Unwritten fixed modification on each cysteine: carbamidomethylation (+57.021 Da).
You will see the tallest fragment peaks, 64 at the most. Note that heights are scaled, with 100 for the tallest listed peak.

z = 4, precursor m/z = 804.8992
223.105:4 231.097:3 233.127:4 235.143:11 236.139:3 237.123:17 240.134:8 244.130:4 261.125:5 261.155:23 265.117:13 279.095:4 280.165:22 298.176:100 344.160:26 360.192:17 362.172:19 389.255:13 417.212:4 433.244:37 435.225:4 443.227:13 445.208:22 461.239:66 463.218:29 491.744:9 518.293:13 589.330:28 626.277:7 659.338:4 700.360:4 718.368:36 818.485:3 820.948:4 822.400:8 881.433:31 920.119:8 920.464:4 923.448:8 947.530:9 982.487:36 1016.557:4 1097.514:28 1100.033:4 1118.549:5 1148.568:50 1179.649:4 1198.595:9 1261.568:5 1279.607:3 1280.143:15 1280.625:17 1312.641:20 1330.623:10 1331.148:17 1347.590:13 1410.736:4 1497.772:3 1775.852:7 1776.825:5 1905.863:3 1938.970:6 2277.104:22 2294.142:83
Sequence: TPVYPTYTPPVRPAVTESYDTYEAEKNK
Certainty: 0.99
Competing matches: none
Mods: none
Monoisotopic mass: 3215.5663 Da
Precursor error: +0.4 ppm
Explained intensity: 75%
Taxon: Sordaria macrospora
Precursor neutral mass: 3215.568 Da
Fragment annotation:
231.097: int. TE
233.127: int. YP-CO
237.123: int. TY-CO
240.134: y6 3+
244.130: y2-NH3
261.125: int. YP
261.155: y2
265.117: int. TY
279.095: int. YD
280.165: b3-H2O
298.176: b3
344.160: int. YPT-H2O
360.192: int. PVY
362.172: int. YPT
389.255: y3
433.244: a4
443.227: b4-H2O
461.239: b4
463.218: int. PTYT
491.744: y8 2+
518.293: y4
589.330: y5
659.338: b6
700.360: y6-H2O
718.368: y6
822.400: b7
881.433: y7
923.448: b8
982.487: y8
1097.514: y9
1198.595: b11-H2O
1279.607: y22 2+
1347.590: y11
1938.970: b18-H2O
2277.104: y20-NH3
2294.142: y20

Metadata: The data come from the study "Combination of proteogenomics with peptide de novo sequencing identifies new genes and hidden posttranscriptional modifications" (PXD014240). Sampled organism(s): Sordaria macrospora. Conditions of this sample: strain: R19027 (wild type); genotype: wild type; genome: PRJNA391581; material: mycelium; time: 7 days; medium: BMM liquid medium; method: trypsin digestion, pH 8. The digest was prepared with trypsin.